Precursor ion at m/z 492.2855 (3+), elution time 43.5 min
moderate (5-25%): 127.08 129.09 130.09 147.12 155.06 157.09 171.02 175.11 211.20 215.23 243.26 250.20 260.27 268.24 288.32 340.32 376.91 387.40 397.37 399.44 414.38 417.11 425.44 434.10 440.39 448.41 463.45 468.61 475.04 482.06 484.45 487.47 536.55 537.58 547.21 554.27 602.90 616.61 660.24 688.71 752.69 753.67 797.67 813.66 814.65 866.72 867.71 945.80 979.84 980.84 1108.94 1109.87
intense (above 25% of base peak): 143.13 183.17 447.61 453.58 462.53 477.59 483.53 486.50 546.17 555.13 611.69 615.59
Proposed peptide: VGPLELNHEVVLR [99%]
Modified residues: none | Molecular formula: C66H111N19O19 | Error: +2.9 ppm | Share of listed intensity explained: 36% | Bond coverage: 12 of 12 | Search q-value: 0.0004
Peak annotations:
175.11 → y(1)
288.32 → y(2)
376.91 → y(6)++
387.40 → y(3)
434.10 → y(7)++
468.61 → y(4)-H2O or a(5)
486.50 → y(4)
487.47 → y(4) 13C
546.17 → y(9)-H2O++
555.13 → y(9)++
611.69 → y(10)++
615.59 → y(5)
616.61 → y(5) 13C
660.24 → y(11)++
688.71 → y(12)++
752.69 → y(6)
753.67 → y(6) 13C
866.72 → y(7)
867.71 → y(7) 13C
979.84 → y(8)
980.84 → y(8) 13C
1108.94 → y(9)
1109.87 → y(9) 13C

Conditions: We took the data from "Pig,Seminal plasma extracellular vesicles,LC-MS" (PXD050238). The origin of the sample is Sus scrofa domesticus. Experimental condition: strain: Yorkshire; material: seminal plasma extracellular vesicles; extract: ultracentrifugation-isolated vesicles, urea lysis, FASP trypsin digest. Digestion protease: trypsin. Precursors were fragmented using HCD; instrument: Orbitrap Fusion. Fragment m/z values are accurate only to about 0.5.